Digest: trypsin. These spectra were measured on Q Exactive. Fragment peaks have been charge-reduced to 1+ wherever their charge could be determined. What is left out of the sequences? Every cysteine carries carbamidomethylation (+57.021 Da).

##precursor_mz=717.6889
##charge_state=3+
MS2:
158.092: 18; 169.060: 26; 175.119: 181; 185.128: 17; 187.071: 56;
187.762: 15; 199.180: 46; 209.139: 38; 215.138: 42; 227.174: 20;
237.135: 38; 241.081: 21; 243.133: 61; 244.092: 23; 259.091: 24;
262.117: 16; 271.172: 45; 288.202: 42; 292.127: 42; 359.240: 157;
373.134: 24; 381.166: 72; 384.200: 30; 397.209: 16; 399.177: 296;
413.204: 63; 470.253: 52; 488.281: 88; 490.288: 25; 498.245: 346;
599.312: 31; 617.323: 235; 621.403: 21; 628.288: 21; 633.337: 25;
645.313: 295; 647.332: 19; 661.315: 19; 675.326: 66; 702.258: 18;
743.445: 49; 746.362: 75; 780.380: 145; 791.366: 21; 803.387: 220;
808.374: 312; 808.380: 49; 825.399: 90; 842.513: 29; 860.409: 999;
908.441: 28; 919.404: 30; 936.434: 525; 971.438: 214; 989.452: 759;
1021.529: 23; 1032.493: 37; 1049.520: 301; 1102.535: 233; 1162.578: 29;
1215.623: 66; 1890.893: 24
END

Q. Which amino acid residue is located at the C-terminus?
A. R (arginine).

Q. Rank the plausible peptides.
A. NFHVFYQLLEGGEEEALR
Reliability: 0.99

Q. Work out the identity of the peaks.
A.
158.092: y1-17
169.060: internal EG-18
175.119: y1
185.128: internal AL
187.071: internal EG
199.180: internal LL-28
209.139: internal HV-28
215.138: internal LE-28
227.174: internal LL
237.135: internal HV
241.081: internal EE-18
243.133: internal LE
244.092: internal EGG
259.091: internal EE
262.117: b2
288.202: y2
292.127: internal YQ
359.240: y3
373.134: internal EGGE
381.166: b3-18
384.200: internal FHV
399.177: b3
470.253: a4
488.281: y4
498.245: b4
599.312: y5-18
617.323: y5
628.288: b5-17
645.313: b5
746.362: y6
780.380: a6
803.387: y7
808.380: b6
860.409: y8
908.441: a7
919.404: b7-17
936.434: b7
971.438: y9-18
989.452: y9
1021.529: a8
1032.493: b8-17
1049.520: b8
1102.535: y10
1215.623: y11

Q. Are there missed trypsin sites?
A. Zero missed sites.